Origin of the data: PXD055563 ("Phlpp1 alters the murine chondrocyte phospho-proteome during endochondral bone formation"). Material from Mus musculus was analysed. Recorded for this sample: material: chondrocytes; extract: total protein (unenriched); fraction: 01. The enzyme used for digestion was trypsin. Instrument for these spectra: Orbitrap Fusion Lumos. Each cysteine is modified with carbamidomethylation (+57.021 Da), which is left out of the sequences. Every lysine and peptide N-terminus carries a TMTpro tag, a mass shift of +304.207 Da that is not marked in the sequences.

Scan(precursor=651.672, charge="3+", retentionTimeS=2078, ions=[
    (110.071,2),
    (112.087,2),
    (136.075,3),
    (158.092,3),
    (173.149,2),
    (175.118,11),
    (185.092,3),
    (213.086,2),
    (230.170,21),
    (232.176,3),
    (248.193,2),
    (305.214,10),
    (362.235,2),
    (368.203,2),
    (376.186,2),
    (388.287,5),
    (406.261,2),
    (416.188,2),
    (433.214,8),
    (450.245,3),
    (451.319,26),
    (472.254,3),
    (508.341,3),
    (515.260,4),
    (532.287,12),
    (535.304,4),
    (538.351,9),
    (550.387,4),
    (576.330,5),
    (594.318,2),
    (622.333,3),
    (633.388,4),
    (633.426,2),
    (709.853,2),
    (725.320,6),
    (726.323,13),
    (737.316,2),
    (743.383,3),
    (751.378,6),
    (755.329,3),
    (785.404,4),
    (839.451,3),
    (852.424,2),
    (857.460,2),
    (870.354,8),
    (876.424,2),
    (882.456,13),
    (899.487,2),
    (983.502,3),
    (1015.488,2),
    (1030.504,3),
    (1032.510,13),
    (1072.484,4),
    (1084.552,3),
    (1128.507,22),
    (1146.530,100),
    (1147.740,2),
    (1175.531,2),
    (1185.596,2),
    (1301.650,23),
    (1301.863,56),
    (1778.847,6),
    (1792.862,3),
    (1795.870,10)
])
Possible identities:
1. TESETTTPGGRPPYR, probability 99%
Modifications: only the fixed ones; Intensity explained: 19%; Backbone bonds with an ion: 8 of 14; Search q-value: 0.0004; Source protein: Signal-induced proliferation-associated 1-like protein 3 (Sipa1l3, G3X9J0); Protein positions: 1057-1071; Taxon: Mus musculus; Neutral mass: 1951.994 Da; Order not fixed by the main ion series: P8-R11, P12-Y14
Explained peaks:
- imm R-NH3, 112.087
- imm Y, 136.075
- y1-NH3, 158.092
- y1, 175.118
- intact tag, 305.214
- b1, 406.261
- y8(2+), 450.245
- y4-NH3, 515.260
- y4, 532.287
- b2, 535.304
- b3, 622.333
- y13(2+), 709.853
- b4, 751.378
- y7-NH3, 785.404
- b5, 852.424
- y8-NH3, 882.456
- y8, 899.487
- y9-NH3, 983.502
- y10-NH3, 1084.552
- y11-NH3, 1185.596